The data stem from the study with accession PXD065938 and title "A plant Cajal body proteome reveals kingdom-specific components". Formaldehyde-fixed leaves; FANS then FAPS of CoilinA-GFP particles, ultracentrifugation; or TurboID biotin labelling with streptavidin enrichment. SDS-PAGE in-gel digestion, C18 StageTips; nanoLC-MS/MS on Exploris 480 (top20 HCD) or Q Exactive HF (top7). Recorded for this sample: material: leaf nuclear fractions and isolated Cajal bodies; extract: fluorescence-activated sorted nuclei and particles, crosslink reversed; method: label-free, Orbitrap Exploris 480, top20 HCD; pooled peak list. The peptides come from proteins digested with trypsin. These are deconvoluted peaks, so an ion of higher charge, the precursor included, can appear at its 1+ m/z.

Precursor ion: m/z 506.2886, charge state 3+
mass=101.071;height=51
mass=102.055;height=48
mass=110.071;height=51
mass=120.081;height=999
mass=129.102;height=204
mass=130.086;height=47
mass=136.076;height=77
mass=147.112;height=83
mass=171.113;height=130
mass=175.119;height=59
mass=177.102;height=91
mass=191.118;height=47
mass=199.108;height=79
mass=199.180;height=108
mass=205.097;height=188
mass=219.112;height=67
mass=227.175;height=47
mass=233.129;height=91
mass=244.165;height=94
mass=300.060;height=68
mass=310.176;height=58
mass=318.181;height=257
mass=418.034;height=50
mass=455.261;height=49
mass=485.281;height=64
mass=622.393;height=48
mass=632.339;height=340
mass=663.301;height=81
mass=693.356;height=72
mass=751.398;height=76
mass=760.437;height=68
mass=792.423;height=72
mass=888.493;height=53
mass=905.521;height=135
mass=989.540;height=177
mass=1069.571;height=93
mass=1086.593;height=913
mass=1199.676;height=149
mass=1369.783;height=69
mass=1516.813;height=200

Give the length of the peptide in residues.
It has 13 residues.

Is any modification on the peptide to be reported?
Negative.

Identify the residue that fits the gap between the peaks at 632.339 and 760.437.
Delta = 128.098; match: lysine (K) (residue mass 128.095).

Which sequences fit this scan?
FGLLPTQKPPQKY
Conf.: 0.99

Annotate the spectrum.
310.176 y2, 632.339 y5, 760.437 y6, 888.493 y7, 989.540 y8, 1086.593 y9, 1199.676 y10, 1369.783 y12, 205.097 b2, 318.181 b3, 1069.571 y9-NH3, 177.102 a2, 171.113 int(GL), 199.108 int(PT), 199.180 int(LL-CO), 227.175 int(LL), 455.261 int(PTQK), 101.071 imm. Q, 120.081 imm. F, 136.076 imm. Y